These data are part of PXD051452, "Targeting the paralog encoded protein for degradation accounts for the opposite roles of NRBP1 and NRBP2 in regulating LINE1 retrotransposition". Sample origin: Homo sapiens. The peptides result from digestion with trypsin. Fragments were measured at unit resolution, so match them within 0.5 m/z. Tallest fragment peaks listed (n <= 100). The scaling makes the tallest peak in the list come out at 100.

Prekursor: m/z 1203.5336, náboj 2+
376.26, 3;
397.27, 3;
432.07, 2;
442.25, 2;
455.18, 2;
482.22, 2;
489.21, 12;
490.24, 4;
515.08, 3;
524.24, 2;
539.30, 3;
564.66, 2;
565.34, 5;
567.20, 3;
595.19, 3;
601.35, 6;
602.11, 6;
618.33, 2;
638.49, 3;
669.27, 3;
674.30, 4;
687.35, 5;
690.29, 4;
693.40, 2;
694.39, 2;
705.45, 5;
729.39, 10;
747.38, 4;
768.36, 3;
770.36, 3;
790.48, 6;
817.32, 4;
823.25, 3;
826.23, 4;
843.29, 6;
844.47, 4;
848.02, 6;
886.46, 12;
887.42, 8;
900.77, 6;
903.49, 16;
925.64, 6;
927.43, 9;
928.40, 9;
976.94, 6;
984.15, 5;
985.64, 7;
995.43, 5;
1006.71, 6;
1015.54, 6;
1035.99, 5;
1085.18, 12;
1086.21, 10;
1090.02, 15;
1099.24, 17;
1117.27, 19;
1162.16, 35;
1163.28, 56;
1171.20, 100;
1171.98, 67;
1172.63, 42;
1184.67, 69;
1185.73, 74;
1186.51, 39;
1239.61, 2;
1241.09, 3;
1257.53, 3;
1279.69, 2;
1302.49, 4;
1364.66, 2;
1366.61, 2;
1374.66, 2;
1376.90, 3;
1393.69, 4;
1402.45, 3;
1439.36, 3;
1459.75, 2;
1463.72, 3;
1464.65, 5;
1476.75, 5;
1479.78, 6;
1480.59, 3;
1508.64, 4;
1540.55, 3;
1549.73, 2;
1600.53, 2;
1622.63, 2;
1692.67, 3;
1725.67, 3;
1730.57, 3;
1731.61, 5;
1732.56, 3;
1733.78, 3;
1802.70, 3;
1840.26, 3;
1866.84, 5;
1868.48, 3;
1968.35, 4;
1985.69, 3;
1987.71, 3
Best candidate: GDVFTC(cam)SVM(ox)H(ox)EALHNHYTQK
Reliability: 0.30
Precursor neutral mass: 2405.053 Da
Peak labels: 376.26 (y3); 539.30 (y4); 790.48 (y6); 927.43 (y7); 1393.69 (y11); 1117.27 (y18^2); 1366.61 (b12); 1479.78 (b13); 995.43 (b9-18); 1480.59 (b13 isotope)